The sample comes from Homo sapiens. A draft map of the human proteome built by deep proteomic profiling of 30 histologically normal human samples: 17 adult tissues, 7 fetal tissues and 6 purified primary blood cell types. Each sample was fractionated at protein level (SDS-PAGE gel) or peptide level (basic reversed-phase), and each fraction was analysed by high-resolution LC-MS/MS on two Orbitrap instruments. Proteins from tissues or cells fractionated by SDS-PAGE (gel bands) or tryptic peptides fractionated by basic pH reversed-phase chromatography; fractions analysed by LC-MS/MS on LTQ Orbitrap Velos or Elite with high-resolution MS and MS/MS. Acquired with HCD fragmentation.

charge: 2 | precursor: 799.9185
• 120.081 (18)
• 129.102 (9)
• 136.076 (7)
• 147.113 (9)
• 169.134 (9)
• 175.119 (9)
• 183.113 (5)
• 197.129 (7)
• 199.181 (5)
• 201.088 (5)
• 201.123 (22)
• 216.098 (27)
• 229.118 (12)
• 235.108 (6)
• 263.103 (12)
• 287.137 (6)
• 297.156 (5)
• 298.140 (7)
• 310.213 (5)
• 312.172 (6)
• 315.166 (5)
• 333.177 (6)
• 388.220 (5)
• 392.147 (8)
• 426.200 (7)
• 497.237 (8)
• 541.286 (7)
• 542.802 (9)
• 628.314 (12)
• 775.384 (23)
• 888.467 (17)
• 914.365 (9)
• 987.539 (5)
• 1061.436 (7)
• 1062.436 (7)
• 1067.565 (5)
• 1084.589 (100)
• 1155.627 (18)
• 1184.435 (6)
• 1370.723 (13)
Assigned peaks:
175.119 → y1
541.286 → y5
628.314 → y6
775.384 → y7
888.467 → y8
987.539 → y9
1084.589 → y10
542.802 → y10++
1155.627 → y11
1370.723 → y13
229.118 → b2
1067.565 → y10-NH3
298.140 → b3-H2O
426.200 → b4-H2O
497.237 → b5-H2O
201.123 → a2
169.134 → int PV-CO
197.129 → int PV
216.098 → int SQ
235.108 → int FS
287.137 → int SQA
297.156 → int QAP
310.213 → int PVI
315.166 → int VSQ
120.081 → F immonium
Candidate peptides:
#1 EVSQAPVIFSHSAAR, secure
Mods: none; Precursor mass error: +0.7 ppm; Intensity explained: 77%; Bond coverage: 9 of 14; Precursor neutral mass: 1597.822 Da; Order not shown by the fragments: E1-V2, S3-Q4, H11-A14